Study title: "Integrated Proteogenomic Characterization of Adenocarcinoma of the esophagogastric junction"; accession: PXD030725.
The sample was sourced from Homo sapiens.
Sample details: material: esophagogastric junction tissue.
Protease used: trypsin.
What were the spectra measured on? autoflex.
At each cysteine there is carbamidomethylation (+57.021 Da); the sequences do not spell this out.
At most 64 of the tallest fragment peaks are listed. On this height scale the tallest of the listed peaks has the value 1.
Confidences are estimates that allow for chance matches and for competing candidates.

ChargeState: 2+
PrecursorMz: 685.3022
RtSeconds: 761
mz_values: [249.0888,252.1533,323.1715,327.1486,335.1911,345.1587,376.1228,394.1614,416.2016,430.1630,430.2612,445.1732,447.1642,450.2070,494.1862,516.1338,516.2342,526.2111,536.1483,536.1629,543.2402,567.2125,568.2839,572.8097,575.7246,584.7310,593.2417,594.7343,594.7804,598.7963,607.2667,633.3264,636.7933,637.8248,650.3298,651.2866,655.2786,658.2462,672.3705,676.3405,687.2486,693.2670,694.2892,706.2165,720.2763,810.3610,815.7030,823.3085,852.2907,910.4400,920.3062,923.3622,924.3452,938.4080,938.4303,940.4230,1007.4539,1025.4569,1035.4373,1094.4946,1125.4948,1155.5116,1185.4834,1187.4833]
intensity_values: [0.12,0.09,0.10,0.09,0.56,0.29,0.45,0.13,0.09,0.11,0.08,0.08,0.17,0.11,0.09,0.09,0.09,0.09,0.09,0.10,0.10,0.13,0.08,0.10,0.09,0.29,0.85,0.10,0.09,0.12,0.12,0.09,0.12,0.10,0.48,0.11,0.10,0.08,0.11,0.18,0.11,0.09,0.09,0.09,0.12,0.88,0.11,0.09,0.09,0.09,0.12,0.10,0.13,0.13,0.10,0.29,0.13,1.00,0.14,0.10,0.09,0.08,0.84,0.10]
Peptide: AICSQCSDISTK (firm)
Elemental formula: C53H92N16O22S2
Calculated monoisotopic mass: 1368.6014 Da
Mass error: -8.4 ppm
Cleavages seen: 6 of 11
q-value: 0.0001
Protein: RNA-binding protein RO60 (RO60, P10155)
Taxon: Homo sapiens
Neutral mass: 1368.590 Da
Annotation:
| m/z | ion |
|---|---|
| 327.1486 | b3-H2O |
| 335.1911 | y3 |
| 345.1587 | b3 |
| 430.2612 | y4-H2O |
| 584.7310 | y10-NH3^2 |
| 593.2417 | y10^2 |
| 650.3298 | y6 |
| 720.2763 | b6 |
| 810.3610 | y7 |
| 938.4303 | y8 |
| 1007.4539 | y9-H2O |
| 1025.4569 | y9 |
| 1035.4373 | b9 |
| 1185.4834 | y10 |